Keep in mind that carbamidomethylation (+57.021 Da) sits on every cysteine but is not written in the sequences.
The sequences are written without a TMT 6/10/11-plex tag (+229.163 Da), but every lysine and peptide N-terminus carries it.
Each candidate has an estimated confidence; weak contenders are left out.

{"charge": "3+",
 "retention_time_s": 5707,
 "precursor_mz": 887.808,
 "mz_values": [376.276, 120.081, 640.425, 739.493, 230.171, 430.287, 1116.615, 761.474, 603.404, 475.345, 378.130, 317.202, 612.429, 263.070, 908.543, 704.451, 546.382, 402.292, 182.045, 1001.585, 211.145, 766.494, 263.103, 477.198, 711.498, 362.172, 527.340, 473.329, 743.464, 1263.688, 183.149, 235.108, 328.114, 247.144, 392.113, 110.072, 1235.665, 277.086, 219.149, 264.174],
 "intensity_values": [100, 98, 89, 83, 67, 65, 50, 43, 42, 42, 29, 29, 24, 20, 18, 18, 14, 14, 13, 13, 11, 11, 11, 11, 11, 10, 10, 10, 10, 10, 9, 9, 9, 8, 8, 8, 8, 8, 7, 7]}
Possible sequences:
  SLPIVFDDFVDM[+15.9949]EFGTGAVK | near certain, 99%
Mods: oxidation on M12
Elemental formula: C117[13C]8H191N23[15N]2O36S
Explained intensity: 94%
Bonds covered: 15 of 19
Species: Mus musculus
Stretches of unproven order: F6-D7, V10-E13
Peak labels: 376.276 -> y1, 120.081 -> imm(F), 640.425 -> b4, 739.493 -> b5, 230.171 -> tag ion, 430.287 -> b2, 1116.615 -> b8, 761.474 -> y6, 603.404 -> y4, 475.345 -> y2, 378.130 -> FDD internal, 317.202 -> b1, 612.429 -> a4, 263.070 -> DM[+15.9949] internal, 908.543 -> y7, 704.451 -> y5, 546.382 -> y3, 402.292 -> a2, 1001.585 -> b7, 211.145 -> LP internal, 263.103 -> FD internal, 477.198 -> VFDD internal, 711.498 -> a5, 362.172 -> VFD internal, 527.340 -> b3, 743.464 -> y6-H2O, 1263.688 -> b9, 183.149 -> LP-CO internal, 235.108 -> FD-CO internal, 247.144 -> VF internal, 392.113 -> DM[+15.9949]E internal, 277.086 -> M[+15.9949]E internal, 219.149 -> VF-CO internal

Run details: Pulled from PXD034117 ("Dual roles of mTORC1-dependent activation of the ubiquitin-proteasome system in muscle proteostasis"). The analysed material came from Mus musculus. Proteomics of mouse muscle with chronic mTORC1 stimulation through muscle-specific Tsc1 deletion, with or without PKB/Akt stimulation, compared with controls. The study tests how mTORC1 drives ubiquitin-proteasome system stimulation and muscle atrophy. The sample: material: skeletal muscle. Enzyme: trypsin. Spectrometer: Q Exactive HF.